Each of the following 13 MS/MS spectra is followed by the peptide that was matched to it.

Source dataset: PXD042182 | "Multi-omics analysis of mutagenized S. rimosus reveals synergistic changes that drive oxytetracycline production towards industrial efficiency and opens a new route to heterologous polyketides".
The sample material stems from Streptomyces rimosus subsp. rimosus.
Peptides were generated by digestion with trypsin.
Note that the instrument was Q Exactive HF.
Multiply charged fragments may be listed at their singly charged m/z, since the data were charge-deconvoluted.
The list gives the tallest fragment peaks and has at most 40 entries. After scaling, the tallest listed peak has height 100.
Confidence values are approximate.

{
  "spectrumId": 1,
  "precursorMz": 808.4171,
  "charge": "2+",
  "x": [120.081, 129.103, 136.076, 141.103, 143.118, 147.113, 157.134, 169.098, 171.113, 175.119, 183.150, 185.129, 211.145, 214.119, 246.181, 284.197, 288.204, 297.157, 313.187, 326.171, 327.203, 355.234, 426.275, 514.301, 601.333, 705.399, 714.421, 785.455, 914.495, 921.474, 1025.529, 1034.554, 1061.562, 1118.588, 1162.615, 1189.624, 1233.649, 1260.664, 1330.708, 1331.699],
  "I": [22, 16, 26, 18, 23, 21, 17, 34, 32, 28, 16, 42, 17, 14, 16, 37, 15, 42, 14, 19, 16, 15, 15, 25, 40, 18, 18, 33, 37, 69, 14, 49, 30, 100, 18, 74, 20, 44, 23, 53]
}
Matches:
* GLDPAQITDWSSVVK, 99%
Matched intensity: 32%
Bond coverage: 9 of 14
Fragment annotation:
921.474: y8
1034.554: y9
297.157: int(PAQ)
171.113: b2
1330.708: y12
143.118: a2
147.113: y1
1233.649: y11
326.171: int(LDP)
705.399: y6
1162.615: y10
129.103: y1-18
246.181: y2
313.187: int(AQI)

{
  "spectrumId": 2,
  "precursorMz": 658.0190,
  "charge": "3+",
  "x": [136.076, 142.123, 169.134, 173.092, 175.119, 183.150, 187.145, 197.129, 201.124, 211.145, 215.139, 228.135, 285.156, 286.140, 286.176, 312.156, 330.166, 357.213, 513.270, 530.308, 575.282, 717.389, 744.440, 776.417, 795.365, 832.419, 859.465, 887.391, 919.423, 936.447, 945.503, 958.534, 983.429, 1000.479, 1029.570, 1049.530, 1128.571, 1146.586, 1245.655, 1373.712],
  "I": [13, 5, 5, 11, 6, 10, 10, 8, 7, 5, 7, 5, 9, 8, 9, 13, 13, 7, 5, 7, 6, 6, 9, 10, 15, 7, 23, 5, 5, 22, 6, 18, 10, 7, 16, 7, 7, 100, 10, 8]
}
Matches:
* LTDLGVGAVPIC[Carbamidomethyl]GTDDKLK, 90%
Matched intensity: 57%
Bond coverage: 8 of 18
Fragment annotation:
1146.586: y10
936.447: y8
330.166: b3
312.156: b3-18
776.417: y7
183.150: int(PI-28)
187.145: a2
1245.655: y11
285.156: int(GVGA)
197.129: b2-18
286.140: int(DLG)
1373.712: y13
357.213: int(DKL)
1049.530: y9
215.139: b2
1128.571: y10-18
228.135: int(VGA)
211.145: int(PI)
919.423: y8-17

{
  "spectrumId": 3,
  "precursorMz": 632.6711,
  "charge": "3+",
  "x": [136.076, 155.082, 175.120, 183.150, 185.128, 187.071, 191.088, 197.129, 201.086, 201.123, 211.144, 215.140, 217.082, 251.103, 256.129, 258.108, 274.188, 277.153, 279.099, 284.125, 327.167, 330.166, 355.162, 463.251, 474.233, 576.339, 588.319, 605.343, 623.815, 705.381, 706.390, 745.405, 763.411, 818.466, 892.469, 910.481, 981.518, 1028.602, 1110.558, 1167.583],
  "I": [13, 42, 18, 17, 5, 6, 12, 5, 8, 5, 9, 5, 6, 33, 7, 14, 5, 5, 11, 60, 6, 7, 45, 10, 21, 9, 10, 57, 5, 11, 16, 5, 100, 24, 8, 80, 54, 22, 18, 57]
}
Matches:
* DYLTDLFPILELGTSAK, 90%
Matched intensity: 16%
Bond coverage: 6 of 16
Fragment annotation:
251.103: a2
818.466: y8
1028.602: y10
136.076: immonium Y
279.099: b2
705.381: y7
463.251: y5
576.339: y6
201.123: y2-17

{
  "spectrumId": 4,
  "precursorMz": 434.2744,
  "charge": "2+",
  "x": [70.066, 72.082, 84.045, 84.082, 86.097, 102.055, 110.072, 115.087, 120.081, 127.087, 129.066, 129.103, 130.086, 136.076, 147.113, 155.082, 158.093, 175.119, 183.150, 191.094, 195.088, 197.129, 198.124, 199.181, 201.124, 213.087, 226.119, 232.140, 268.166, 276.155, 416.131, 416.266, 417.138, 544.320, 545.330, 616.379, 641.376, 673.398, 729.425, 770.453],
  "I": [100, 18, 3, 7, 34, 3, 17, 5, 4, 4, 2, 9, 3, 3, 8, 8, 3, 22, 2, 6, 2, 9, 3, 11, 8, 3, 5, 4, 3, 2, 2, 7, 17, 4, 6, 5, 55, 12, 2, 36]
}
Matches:
* LLPQLQR, 90%
Matched intensity: 54%
Bond coverage: 4 of 6
Fragment annotation:
70.066: immonium P
641.376: y5
86.097: immonium L/I
175.119: y1
199.181: a2
416.266: y3
226.119: int(PQ)
544.320: y4
158.093: y1-17
84.045: immonium Q-17
198.124: int(PQ-28)

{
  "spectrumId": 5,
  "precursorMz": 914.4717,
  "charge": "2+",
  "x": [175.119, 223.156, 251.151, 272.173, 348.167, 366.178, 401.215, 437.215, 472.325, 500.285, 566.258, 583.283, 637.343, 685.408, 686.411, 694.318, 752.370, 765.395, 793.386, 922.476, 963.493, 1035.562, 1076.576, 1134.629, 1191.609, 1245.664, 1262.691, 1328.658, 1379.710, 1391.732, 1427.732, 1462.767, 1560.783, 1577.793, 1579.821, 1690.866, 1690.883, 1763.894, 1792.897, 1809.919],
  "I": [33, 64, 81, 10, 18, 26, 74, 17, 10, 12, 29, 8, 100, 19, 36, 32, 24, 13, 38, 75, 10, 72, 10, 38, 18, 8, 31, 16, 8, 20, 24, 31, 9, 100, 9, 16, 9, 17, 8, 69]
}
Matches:
* HIAARGGLPM[Oxidation]SAM[Oxidation]QLSR, 90%
Matched intensity: 24%
Bond coverage: 3 of 16
Fragment annotation:
1577.793: y15
251.151: b2
223.156: a2
175.119: y1
1690.866: y16

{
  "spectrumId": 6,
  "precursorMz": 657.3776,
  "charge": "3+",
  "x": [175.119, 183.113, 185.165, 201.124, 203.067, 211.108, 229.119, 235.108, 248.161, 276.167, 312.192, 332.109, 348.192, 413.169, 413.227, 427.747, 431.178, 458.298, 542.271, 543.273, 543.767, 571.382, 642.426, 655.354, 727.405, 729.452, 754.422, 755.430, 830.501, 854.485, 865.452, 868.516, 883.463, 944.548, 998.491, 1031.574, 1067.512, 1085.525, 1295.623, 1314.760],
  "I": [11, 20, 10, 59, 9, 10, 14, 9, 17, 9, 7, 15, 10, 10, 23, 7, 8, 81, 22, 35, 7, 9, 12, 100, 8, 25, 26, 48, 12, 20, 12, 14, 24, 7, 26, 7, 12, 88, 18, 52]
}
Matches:
* LVKDEAVLASNTSAIPITK, 99%
Matched intensity: 33%
Bond coverage: 11 of 18
Fragment annotation:
458.298: y4
1314.760: y13
755.430: b7
729.452: y7
248.161: y2
868.516: b8
830.501: y8
642.426: y6
185.165: a2
571.382: y5
1031.574: y10
312.192: int(PIT)
944.548: y9

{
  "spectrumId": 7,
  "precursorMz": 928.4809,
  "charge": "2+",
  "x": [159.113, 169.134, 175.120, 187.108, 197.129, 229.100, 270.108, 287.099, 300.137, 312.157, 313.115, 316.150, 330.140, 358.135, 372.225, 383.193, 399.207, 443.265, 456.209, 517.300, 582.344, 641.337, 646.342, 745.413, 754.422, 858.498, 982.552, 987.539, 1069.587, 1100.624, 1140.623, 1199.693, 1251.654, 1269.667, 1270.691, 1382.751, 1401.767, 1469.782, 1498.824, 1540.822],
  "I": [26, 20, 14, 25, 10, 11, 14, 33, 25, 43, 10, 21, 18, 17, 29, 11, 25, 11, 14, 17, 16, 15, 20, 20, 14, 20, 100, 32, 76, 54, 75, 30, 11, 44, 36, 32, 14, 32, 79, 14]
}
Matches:
* SVEASLEASPFGVFLFR, 99%
Matched intensity: 44%
Bond coverage: 10 of 16
Fragment annotation:
982.552: y8
1069.587: y9
1140.623: y10
1269.667: y11
1469.782: y13
1382.751: y12
159.113: a2
187.108: b2
316.150: b3
582.344: y4
456.209: b5-18
1540.822: y14
175.120: y1
1251.654: y11-18

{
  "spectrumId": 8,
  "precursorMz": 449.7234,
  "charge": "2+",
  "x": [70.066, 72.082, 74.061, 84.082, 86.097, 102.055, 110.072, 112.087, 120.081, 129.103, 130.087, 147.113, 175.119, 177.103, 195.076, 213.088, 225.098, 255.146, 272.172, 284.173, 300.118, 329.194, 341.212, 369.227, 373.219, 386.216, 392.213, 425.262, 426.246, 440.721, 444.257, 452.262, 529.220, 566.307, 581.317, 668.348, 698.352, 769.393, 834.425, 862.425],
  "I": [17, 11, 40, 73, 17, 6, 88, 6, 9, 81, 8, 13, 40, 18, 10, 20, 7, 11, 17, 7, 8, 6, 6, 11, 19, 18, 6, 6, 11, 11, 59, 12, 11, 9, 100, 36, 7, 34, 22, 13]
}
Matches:
* [Acetyl]-STSHATPR, 99%
Matched intensity: 59%
Bond coverage: 7 of 7
Fragment annotation:
581.317: y5
110.072: immonium H
444.257: y4
74.061: immonium T
175.119: y1
668.348: y6
769.393: y7
213.088: b2-18
373.219: y3
70.066: immonium P
272.172: y2
255.146: y2-17
426.246: y4-18
440.721: precursor-18^2+
300.118: b3-18
225.098: int(SH)
102.055: a1
112.087: immonium R-17

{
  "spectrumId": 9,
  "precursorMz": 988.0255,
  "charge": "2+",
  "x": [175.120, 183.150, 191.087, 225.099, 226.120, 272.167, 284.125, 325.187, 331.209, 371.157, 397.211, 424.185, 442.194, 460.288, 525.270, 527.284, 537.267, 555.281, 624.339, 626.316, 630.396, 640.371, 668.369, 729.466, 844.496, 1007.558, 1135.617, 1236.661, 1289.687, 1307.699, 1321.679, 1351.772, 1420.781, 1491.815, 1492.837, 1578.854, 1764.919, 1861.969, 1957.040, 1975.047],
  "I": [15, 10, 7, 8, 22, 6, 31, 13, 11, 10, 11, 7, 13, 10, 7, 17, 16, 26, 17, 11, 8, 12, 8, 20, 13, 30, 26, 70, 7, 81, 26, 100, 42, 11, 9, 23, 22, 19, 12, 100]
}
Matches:
* LPGESALATQYDVAVLTAR, 99%
Matched intensity: 72%
Bond coverage: 14 of 18
Fragment annotation:
1975.047: precursor
1307.699: y12
1236.661: y11
1420.781: y13
284.125: int(PGE)
1007.558: y9
555.281: b6
1135.617: y10
1578.854: y15
1764.919: y17
729.466: y7
1861.969: y18
527.284: a6
537.267: b6-18
175.120: y1
442.194: int(PGESA)
844.496: y8
640.371: a7
397.211: b4
1491.815: y14
371.157: int(PGES)
460.288: y4
183.150: a2
630.396: y6
668.369: b7
1289.687: y12-18

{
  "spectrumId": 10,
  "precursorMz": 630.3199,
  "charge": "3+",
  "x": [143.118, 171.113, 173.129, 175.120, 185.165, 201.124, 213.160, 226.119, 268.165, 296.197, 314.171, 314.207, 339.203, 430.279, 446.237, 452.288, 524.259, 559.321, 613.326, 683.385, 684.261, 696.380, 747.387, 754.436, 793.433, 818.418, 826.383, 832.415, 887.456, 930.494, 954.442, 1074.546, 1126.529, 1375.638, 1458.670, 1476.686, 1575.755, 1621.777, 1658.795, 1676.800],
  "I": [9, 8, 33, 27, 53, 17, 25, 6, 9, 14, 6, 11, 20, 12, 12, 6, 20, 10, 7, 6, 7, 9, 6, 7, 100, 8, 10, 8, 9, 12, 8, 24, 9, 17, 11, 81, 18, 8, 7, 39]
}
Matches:
* LVTVTDGEGSHPHLAAER, 99%
Matched intensity: 73%
Bond coverage: 11 of 17
Fragment annotation:
793.433: y7
1476.686: y14
185.165: a2
1676.800: y16
173.129: int(VT-28)
175.120: y1
213.160: b2
1074.546: y10
1575.755: y15
1375.638: y13
201.124: int(VT)
296.197: b3-18
930.494: y8
446.237: y4
1458.670: y14-18
314.207: b3
559.321: y5
696.380: y6
1658.795: y16-18

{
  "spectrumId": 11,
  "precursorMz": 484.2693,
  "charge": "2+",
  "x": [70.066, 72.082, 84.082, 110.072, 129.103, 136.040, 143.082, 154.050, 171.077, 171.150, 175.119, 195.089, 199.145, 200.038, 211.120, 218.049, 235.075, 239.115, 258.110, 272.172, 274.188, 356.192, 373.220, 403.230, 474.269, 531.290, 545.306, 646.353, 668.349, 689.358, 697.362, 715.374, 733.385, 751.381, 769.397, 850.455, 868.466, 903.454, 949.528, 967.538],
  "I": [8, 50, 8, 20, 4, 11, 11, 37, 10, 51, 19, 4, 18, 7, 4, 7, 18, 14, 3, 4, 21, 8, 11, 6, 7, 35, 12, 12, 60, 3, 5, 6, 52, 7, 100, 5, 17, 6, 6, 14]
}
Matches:
* VVTHQEVR, 99%
Matched intensity: 63%
Bond coverage: 7 of 7
Fragment annotation:
769.397: y6
668.349: y5
171.150: a2
72.082: immonium V
531.290: y4
274.188: y2
110.072: immonium H
175.119: y1
199.145: b2
868.466: y7
967.538: precursor
239.115: int(TH)
751.381: y6-18
403.230: y3
850.455: y7-18
211.120: int(TH-28)
258.110: int(QE)

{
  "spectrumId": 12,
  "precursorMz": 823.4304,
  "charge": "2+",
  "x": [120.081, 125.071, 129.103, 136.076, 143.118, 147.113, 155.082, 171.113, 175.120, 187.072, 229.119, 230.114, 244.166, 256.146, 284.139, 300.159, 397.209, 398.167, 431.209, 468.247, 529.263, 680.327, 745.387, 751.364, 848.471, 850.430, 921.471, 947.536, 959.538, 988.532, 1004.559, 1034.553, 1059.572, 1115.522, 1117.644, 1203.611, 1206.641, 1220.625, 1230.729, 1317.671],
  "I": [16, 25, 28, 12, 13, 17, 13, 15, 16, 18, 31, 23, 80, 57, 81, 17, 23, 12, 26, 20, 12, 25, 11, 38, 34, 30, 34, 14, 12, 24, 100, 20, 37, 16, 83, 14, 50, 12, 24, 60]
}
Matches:
* GVPWFASNTDLTIPK, 90%
Matched intensity: 24%
Bond coverage: 6 of 14
Fragment annotation:
244.166: y2
1206.641: y11
1059.572: y10
129.103: a2
431.209: int(PWF)
988.532: y9
147.113: y1
120.081: immonium F
745.387: y13^2+
Apparently also in the isolation window: IDVPGELAVAGFDDVK, charge 2, m/z 822.93; its peaks: b2 229.119, y6 680.327, y7 751.364, y8 850.430, y9 921.471, y10 1034.553, y12 1220.625, y13 1317.671

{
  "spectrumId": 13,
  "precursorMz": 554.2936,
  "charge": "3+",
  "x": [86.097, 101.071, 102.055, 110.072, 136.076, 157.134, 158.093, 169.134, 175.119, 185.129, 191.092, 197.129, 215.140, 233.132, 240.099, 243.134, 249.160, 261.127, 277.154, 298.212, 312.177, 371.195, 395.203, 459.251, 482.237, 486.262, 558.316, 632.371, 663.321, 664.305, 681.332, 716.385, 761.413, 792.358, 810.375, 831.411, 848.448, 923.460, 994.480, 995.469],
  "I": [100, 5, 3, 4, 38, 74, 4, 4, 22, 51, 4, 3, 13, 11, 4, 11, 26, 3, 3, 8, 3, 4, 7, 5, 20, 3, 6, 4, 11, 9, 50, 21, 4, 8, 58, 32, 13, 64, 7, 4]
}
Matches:
* TIARM[Oxidation]TNIKFFM[Oxidation]R, 90%
Matched intensity: 21%
Bond coverage: 4 of 12
Fragment annotation:
86.097: immonium L/I
175.119: y1
215.140: b2
459.251: b8^2+
158.093: y1-17
486.262: y7^2+
197.129: b2-18